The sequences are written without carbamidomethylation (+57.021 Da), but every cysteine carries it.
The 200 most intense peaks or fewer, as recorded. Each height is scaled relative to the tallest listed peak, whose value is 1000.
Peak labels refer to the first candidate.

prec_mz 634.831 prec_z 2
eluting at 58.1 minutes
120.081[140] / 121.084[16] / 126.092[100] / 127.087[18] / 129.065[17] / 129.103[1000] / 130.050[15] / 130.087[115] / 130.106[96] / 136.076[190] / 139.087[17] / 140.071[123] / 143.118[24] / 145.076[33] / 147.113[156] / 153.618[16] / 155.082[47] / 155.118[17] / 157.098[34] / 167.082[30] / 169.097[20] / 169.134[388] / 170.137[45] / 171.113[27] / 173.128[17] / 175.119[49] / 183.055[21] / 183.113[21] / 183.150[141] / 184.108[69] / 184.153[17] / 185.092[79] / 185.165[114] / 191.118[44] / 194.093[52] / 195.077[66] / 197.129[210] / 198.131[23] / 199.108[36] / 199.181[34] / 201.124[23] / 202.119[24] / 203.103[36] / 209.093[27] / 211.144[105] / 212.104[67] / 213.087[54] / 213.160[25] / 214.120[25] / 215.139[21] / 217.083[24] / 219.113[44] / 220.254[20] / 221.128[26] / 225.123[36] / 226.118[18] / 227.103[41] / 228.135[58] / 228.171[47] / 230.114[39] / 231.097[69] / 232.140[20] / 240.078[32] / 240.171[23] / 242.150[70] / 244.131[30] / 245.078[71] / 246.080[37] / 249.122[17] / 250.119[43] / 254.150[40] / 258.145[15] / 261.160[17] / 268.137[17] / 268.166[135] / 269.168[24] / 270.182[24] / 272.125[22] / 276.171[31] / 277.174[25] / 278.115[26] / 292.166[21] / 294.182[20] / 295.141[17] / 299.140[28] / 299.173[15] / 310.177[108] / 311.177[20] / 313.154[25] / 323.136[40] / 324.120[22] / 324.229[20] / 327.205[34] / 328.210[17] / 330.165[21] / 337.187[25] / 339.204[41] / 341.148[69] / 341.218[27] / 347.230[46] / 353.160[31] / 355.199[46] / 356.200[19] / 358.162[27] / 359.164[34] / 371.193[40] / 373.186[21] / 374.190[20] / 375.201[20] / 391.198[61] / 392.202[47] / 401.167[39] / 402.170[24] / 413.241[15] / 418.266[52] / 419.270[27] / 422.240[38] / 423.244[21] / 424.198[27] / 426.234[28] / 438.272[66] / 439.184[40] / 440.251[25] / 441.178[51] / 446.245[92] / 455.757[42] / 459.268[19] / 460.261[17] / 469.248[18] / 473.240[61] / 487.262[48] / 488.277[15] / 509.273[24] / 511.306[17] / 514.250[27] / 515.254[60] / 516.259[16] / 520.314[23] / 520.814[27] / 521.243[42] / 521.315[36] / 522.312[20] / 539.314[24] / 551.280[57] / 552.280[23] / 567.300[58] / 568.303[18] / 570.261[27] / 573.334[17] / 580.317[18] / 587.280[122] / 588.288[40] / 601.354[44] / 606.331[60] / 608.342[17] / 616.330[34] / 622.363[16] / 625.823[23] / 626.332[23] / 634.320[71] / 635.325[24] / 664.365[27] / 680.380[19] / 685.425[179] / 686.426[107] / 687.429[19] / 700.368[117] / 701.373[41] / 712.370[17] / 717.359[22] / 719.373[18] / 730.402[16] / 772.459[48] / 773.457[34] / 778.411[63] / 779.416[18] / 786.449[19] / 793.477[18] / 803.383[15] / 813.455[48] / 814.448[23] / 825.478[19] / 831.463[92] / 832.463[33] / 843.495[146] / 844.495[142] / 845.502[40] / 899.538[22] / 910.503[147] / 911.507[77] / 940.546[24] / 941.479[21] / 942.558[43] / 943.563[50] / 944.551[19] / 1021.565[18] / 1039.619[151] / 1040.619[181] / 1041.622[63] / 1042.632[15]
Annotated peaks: 147.113 [y_1 +K] | 310.177 [y_2 +Y] | 473.240 [y_3 +Y] | 587.280 [y_4 +N] | 700.368 [y_5 +I] | 813.455 [y_6 +L] | 910.503 [y_7 +P] | 455.757 [y_7²⁺] | 230.114 [b_2 +QT] | 129.103 [y_1-H2O] | 130.087 [y_1-NH3] | 292.166 [y_2-H2O] | 570.261 [y_4-NH3] | 212.104 [b_2-H2O] | 213.087 [b_2-NH3] | 341.148 [b_3-H2O] | 439.184 [b_4-NH3] | 551.280 [b_5-H2O] | 664.365 [b_6-H2O] | 778.411 [b_7-H2O] | 941.479 [b_8-H2O] | 202.119 [a_2] | 625.823 [precursor-H2O²⁺] | 324.229 [int(PLI)] | 341.218 [int(LIN)] | 391.198 [int(INY)] | 438.272 [int(PLIN)] | 441.178 [int(NYY)] | 136.076 [imm. Y] | 130.106 [y_1-H2O iso1] | 311.177 [y_2 iso1] | 552.280 [b_5-H2O iso1] | 588.288 [y_4 iso1] | 701.373 [y_5 iso1] | 779.416 [b_7-H2O iso1] | 911.507 [y_7 iso1]
ID: QTEPLINYYK
Conf.: 99%
Lower-ranked matches: nothing close
Elemental formula: C59H89N13O18 | Calculated monoisotopic mass: 1267.6449 Da | Explained intensity: 31% | Bond coverage: 8 of 9 | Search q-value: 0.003 | Order not fixed by the main ion series: Q1-T2

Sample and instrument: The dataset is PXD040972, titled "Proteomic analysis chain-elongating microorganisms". Recorded for this sample: organism: Clostridium kluyveri-dominated enrichment culture; material: cell pellet; medium: mineral medium. The proteins were cleaved with trypsin. Tandem mass spectra were obtained on Q Exactive by means of HCD fragmentation.